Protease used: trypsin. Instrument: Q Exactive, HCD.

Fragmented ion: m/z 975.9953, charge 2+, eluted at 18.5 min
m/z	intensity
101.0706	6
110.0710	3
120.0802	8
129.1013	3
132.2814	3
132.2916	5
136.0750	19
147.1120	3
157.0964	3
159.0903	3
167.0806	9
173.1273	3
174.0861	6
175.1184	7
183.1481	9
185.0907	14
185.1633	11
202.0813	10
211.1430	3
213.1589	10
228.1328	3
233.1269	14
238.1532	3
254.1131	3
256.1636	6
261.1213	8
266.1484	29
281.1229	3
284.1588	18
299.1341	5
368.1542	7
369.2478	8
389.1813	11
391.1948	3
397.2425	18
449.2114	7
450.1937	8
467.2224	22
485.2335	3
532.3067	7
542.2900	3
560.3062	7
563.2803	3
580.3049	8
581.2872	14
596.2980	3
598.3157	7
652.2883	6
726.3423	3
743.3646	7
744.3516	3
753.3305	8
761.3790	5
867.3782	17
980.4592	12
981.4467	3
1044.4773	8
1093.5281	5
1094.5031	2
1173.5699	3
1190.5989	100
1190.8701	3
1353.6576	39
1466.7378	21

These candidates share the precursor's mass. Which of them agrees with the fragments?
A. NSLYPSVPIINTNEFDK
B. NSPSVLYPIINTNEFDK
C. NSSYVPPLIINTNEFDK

The answer is B. b and y ions matched: 8 for A, 13 for B and 6 for C.

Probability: 99%
Peak identities: 120.08 (immonium F), 129.10 (y(1)-18), 136.08 (immonium Y), 147.11 (y(1)), 157.10 (internal-SP-28), 167.08 (internal-SP-18), 174.09 (a(2)), 183.15 (internal-PI-28), 185.09 (internal-SP), 185.16 (internal-VL-28), 202.08 (b(2)), 211.14 (internal-PI), 213.16 (internal-VL), 228.13 (internal-IN), 233.13 (internal-YP-28), 261.12 (internal-YP), 266.15 (internal-PSV-18), 281.12 (b(3)-18), 284.16 (internal-PSV), 299.13 (b(3)), 368.15 (b(4)-18), 391.19 (y(3)-18), 397.24 (internal-PSVL), 467.22 (b(5)-18), 485.23 (b(5)), 560.31 (internal-PSVLY), 580.30 (b(6)-18), 581.29 (b(6)-17), 598.32 (b(6)), 652.29 (y(5)), 743.36 (b(7)-18), 744.35 (b(7)-17), 753.33 (y(6)), 761.38 (b(7)), 867.38 (y(7)), 980.46 (y(8)), 1173.57 (y(10)-17), 1190.60 (y(10)), 1353.66 (y(11)), 1466.74 (y(12))